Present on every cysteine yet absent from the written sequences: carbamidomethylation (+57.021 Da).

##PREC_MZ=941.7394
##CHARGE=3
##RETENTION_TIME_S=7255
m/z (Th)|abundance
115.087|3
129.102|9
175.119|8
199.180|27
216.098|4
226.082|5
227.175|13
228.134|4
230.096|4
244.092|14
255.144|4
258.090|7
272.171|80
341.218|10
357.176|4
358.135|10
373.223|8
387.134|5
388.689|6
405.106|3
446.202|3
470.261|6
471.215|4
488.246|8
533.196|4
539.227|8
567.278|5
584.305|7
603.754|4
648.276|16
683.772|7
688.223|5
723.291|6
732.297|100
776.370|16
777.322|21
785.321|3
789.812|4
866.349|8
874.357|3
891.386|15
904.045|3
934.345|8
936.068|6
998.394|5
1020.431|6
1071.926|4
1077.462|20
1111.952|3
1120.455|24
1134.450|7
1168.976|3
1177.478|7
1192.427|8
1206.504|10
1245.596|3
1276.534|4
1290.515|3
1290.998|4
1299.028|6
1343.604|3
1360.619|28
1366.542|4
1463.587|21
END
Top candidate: LLNENPFKCEDPCEGEN(deam)KCSEPR
Estimated confidence: almost certain
Molecular formula: C115H179N33O44S3 | Precursor mass error: +0.6 ppm | Bonds covered: 19 of 22 | Protein match: A-kinase anchor protein 4 (AKAP4, Q5JQC9) | Protein's organism: Homo sapiens
Peak annotations: y1 at 175.119 | a2 at 199.180 | internal NE-CO at 216.098 | internal NE-H2O at 226.082 | b2 at 227.175 | internal LN at 228.134 | internal PC-CO at 230.096 | internal NE at 244.092 | y2-NH3 at 255.144 | internal PC at 258.090 | y2 at 272.171 | b3 at 341.218 | internal LNE at 357.176 | internal NEN at 358.135 | internal PFK at 373.223 | internal PCE at 387.134 | y6++ at 388.689 | internal CED at 405.106 | y7++ at 446.202 | b4 at 470.261 | y4-NH3 at 471.215 | y4 at 488.246 | b5-NH3 at 567.278 | b5 at 584.305 | y10++ at 603.754 | y5 at 648.276 | y11++ at 683.772 | internal PCEGEN(deam) at 688.223 | y12-H2O++ at 723.291 | y12++ at 732.297 | y6 at 776.370 | internal PFKCED at 777.322 | y13++ at 789.812 | y21+++ at 866.349 | y22+++ at 904.045 | y15++ at 934.345 | p-NH3+++ at 936.068 | y16++ at 998.394 | y17++ at 1071.926 | y9 at 1077.462 | y18++ at 1120.455 | y19++ at 1177.478 | y10 at 1206.504 | b10 at 1245.596 | y21-NH3++ at 1290.515 | y21++ at 1299.028 | b11 at 1360.619 | y11 at 1366.542 | y12 at 1463.587

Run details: The sample was sourced from Homo sapiens. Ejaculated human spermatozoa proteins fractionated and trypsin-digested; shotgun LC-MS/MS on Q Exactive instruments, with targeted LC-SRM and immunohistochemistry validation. Recorded for this sample: material: ejaculated spermatozoa. Digestion enzyme: trypsin. The peptide ions were fragmented by HCD.